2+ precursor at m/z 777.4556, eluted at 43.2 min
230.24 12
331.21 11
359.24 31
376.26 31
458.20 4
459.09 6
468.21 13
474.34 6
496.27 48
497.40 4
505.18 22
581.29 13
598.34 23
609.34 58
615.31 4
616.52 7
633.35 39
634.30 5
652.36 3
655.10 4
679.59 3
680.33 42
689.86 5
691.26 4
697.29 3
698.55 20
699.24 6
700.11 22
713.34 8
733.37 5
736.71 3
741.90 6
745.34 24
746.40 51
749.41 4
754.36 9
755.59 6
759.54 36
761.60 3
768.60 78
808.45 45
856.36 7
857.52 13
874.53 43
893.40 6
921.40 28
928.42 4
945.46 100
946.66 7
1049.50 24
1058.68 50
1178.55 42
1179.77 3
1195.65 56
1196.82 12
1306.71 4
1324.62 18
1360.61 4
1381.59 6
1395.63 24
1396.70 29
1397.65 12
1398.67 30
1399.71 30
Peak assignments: 376.26 is y1+, 505.18 is y2+, 633.35 is y3+, 746.40 is y4+, 874.53 is y5+, 945.46 is y6+, 1058.68 is y7+, 1195.65 is y8+, 598.34 is y8++, 359.24 is b1+, 496.27 is b2+, 609.34 is b3+, 680.33 is b4+, 808.45 is b5+, 921.40 is b6+, 1049.50 is b7+, 1178.55 is b8+, 615.31 is y3-H2O+, 857.52 is y5-NH3+, 928.42 is y6-NH3+, 331.21 is a1+, 468.21 is a2+, 581.29 is a3+, 652.36 is a4+, 768.60 is p-H2O++, 497.40 is b2+ isotope, 634.30 is y3+ isotope, 946.66 is y6+ isotope, 1196.82 is y8+ isotope
Candidate: (+229.16)-EHLAQLQEK(+229.16) (0.99)
Modified residues: a TMT 6/10/11-plex tag on the N-terminus and a TMT 6/10/11-plex tag on K9 | Formula: C63[13C]8H118N16[15N]2O20 | Precursor mass error: -0.8 ppm | Explained intensity: 70% | Protein match: Phytanoyl-CoA hydroxylase-interacting protein (Phyhip, Q8K0S0) | Observed mass: 1552.897 Da | Order taken from the database: none

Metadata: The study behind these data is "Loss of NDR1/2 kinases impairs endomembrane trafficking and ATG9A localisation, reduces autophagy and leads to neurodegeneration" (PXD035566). The sample derives from Mus musculus. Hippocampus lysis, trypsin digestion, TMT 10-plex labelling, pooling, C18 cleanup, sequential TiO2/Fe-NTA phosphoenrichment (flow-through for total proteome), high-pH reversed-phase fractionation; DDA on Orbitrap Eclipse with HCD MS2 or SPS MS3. Conditions of this sample: strain: C57BL/6J background; material: hippocampus; time: postnatal day 20; extract: total proteome (phospho-enrichment flow-through), high-pH reversed-phase fraction; tmt mix: 5 control and 5 Ndr1/2 double knockout hippocampi; fraction: high-pH fraction 4. Digested with trypsin. The mass spectrometer used was Orbitrap Eclipse, with CID as the fragmentation method. Fragment m/z values are accurate only to about 0.5.